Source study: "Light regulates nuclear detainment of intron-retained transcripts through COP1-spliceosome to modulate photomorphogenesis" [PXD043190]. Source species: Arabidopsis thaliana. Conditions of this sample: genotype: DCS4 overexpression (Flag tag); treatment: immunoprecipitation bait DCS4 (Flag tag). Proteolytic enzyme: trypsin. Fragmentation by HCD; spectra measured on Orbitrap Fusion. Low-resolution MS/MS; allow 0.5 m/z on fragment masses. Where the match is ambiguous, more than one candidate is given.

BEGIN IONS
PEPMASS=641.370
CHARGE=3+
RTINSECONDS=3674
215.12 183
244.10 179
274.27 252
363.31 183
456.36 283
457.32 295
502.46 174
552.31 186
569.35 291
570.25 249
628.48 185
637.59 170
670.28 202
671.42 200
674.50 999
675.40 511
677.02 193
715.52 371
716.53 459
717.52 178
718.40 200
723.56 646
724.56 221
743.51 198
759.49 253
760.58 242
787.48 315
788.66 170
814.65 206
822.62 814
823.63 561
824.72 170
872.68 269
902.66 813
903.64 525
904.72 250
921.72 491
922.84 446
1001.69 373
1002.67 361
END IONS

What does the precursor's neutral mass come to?
Result 1921.088 Da; calc: (m/z − 1.00728) × 3.

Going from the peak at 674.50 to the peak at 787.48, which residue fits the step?
Delta = 112.98; match: leucine or isoleucine (L/I) (residue mass 113.08).

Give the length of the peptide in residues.
18 residues.

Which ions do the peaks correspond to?
363.31 = y3, 674.50 = y6, 787.48 = y7, 902.66 = y8, 1001.69 = y9, 456.36 = b4, 569.35 = b5, 723.56 = b7, 822.62 = b8, 921.72 = b9, 675.40 = y6 iso1, 724.56 = b7 iso1, 788.66 = y7 iso1, 903.64 = y8 iso1

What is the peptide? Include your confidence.
* KNVNLPGVVVDLPTLTDK, probability 0.99

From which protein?
Pyruvate kinase (At5g63680, Q0WN17), residues 176 to 193; number of other genes with the same peptide: 2.

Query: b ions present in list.
b4, b5, b7, b8 and b9.